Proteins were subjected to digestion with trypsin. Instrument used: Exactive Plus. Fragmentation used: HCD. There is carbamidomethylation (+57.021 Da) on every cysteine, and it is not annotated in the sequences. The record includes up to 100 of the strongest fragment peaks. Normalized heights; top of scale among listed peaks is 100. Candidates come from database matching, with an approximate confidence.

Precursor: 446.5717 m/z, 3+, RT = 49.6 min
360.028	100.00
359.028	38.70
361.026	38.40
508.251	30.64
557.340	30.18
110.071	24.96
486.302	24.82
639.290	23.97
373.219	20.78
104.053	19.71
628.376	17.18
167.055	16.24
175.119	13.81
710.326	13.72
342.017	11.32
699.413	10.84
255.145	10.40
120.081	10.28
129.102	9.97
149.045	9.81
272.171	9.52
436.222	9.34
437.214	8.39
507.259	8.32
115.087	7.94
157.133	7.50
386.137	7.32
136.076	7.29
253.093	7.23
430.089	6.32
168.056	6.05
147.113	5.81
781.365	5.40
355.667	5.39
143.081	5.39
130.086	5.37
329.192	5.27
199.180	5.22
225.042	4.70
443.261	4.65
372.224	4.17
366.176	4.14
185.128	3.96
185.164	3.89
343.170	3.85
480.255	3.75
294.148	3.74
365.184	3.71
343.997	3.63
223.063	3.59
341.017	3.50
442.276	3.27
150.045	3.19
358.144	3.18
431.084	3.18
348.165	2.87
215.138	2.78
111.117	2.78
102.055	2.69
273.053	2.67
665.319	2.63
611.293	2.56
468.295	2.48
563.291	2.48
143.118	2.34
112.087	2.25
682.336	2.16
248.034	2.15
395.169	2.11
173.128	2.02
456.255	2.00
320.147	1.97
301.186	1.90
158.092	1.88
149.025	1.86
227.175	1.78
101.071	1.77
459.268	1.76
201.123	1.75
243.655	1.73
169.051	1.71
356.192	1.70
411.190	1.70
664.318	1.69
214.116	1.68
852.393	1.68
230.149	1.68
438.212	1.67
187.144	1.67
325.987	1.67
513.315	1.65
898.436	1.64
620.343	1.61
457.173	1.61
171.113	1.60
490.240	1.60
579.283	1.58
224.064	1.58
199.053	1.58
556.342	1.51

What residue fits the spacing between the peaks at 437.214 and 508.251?
The distance between the peaks is 71.037, which fits the residue mass of alanine (A), 71.037.

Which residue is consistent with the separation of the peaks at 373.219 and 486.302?
The separation is 113.083, consistent with leucine or isoleucine (L/I) at residue mass 113.084.

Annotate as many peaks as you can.
508.251 b5+ | 557.340 y5+ | 110.071 immonium H | 486.302 y4+ | 639.290 b6+ | 373.219 y3+ | 104.053 immonium M | 628.376 y6+ | 175.119 y1+ | 710.326 b7+ | 699.413 y7+ | 255.145 y2-NH3+ | 272.171 y2+ | 437.214 b4+ | 253.093 b2+ | 781.365 b8+ | 355.667 b7++ | 366.176 b3+ | 480.255 a5+ | 348.165 b3-H2O+ | 611.293 a6+ | 468.295 y4-H2O+ | 112.087 immonium R-NH3 | 682.336 a7+ | 320.147 b6++ | 158.092 y1-NH3+ | 243.655 y4++ | 356.192 y3-NH3+ | 214.116 internal-AAA | 490.240 b5-H2O+

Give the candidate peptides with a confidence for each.
HDLAAMAAAITPR
Certainty: almost certain, 99%

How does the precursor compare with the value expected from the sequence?
The calculated m/z equals 446.5713; accordingly, the error equals +0.8 ppm.